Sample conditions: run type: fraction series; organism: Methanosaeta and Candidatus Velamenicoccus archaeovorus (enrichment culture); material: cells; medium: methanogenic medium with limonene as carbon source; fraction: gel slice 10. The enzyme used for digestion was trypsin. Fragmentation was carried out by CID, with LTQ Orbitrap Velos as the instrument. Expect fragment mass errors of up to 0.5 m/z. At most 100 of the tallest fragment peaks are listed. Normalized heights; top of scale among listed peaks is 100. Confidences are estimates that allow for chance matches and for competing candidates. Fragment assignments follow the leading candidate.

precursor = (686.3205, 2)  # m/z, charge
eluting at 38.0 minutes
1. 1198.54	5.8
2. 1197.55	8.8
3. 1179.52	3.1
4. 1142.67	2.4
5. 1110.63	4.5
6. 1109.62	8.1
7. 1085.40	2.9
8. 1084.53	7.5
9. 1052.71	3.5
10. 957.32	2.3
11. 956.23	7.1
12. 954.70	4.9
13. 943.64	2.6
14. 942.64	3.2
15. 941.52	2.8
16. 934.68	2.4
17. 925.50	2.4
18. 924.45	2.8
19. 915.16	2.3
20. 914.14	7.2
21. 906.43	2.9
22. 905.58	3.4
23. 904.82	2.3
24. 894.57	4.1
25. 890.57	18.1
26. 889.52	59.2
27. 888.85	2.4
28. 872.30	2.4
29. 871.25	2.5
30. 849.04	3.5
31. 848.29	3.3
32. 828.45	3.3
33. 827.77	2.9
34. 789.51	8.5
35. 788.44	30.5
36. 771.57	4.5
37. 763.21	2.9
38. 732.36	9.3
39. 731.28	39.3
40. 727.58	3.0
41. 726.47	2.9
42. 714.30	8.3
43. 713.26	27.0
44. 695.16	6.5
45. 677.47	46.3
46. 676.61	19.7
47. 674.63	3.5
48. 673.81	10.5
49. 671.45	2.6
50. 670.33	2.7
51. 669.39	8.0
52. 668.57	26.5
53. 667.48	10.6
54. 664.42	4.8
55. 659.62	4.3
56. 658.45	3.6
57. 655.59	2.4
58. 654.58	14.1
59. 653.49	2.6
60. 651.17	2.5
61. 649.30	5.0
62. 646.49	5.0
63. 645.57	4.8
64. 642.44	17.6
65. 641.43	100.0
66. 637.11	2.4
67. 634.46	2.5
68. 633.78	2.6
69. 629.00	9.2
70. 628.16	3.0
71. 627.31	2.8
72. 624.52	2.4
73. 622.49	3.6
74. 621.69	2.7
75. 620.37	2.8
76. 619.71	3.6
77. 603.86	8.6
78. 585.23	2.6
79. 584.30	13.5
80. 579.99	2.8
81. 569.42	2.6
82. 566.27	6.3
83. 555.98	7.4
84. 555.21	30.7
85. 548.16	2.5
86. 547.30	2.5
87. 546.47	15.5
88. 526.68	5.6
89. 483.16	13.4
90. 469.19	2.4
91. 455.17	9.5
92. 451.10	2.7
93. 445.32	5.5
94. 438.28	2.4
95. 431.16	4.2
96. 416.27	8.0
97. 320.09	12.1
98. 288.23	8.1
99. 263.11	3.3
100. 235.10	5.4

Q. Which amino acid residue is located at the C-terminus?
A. Residue: arginine (R).

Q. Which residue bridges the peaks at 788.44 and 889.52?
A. The separation is 101.08, consistent with threonine (T) at residue mass 101.05.

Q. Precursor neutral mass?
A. Evaluating 2 × (m/z − 1.00728) gives 1370.626 Da.

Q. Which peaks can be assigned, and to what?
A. 288.23 [y2], 416.27 [y3], 641.43 [y5], 788.44 [y6], 889.52 [y7], 1109.62 [y9], 555.21 [y9^2], 629.00 [y10^2], 263.11 [b2], 320.09 [b3], 483.16 [b4], 584.30 [b5], 731.28 [b6], 828.45 [b7], 1084.53 [b9], 1197.55 [b10], 546.47 [y9-H2O^2], 566.27 [b5-H2O], 713.26 [b6-H2O], 1179.52 [b10-H2O], 235.10 [a2], 455.17 [a4], 677.47 [prec-H2O^2], 585.23 [b5 isotope], 642.44 [y5 isotope], 714.30 [b6-H2O isotope], 732.36 [b6 isotope], 789.51 [y6 isotope], 890.57 [y7 isotope], 1085.40 [b9 isotope], 1110.63 [y9 isotope], 1198.54 [b10 isotope]

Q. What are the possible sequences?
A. DFGYTM[Oxidation]PQQIR
Probability correct: 0.99

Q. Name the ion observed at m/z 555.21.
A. It is y9^2 at m/z 555.21: the last 9 residues (GYTMPQQIR), charge 2+.